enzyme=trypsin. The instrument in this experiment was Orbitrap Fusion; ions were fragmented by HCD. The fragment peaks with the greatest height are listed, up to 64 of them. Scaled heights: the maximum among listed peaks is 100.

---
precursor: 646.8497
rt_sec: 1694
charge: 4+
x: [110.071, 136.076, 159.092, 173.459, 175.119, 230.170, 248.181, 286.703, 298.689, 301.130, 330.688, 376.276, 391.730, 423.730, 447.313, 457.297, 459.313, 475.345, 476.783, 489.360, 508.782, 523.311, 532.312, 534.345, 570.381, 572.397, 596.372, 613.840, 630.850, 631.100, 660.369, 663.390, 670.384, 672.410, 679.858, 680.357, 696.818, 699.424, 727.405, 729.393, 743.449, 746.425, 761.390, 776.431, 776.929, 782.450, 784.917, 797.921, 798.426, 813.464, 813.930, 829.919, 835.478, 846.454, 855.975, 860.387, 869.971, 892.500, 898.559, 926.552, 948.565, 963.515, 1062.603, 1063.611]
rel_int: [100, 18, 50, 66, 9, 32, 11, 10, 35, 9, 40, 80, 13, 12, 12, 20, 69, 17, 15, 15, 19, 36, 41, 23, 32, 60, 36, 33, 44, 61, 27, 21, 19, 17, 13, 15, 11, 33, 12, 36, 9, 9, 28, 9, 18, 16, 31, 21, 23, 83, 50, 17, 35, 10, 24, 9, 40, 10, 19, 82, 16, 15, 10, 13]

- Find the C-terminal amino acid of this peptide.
  That is lysine (K).

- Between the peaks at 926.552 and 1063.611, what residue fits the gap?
  The gap amounts to 137.059; the matching residue is histidine (H) at residue mass 137.059.

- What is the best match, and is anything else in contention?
  1) (tmt)-GIGIENIHYLNDGLWHM(ox)K(tmt) (firm, 99%)

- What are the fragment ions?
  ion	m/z
y1	376.276
y2	523.311
y3	660.369
y3 2+	330.688
y4	846.454
y4 2+	423.730
y6 2+	508.782
y9 2+	679.858
y10 2+	761.390
y11 2+	829.919
b3	457.297
b4	570.381
b5	699.424
b6	813.464
b7	926.552
b8	1063.611
b8 2+	532.312
b9 2+	613.840
b10 2+	670.384
b11 2+	727.405
b12 2+	784.917
b14 2+	869.971
y2-CH4SO	459.313
y3-CH4SO	596.372
y3-CH4SO 2+	298.689
y4-CH4SO	782.450
y4-CH4SO 2+	391.730
y6-CH4SO 2+	476.783
y10-CH4SO 2+	729.393
y11-CH4SO 2+	797.921
a7	898.559
prec-CH4SO 4+	630.850
HY internal	301.130
Imm-H	110.071
Imm-Y	136.076
Imm-W	159.092
cleaved tag	230.170
prec-CH4SO 4+ isotope	631.100
y9 2+ isotope	680.357
y11-CH4SO 2+ isotope	798.426

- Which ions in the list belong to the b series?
  b3, b4, b5, b6, b7, b8, b9, b10, b11, b12 and b14.

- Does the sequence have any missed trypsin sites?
  No site was missed.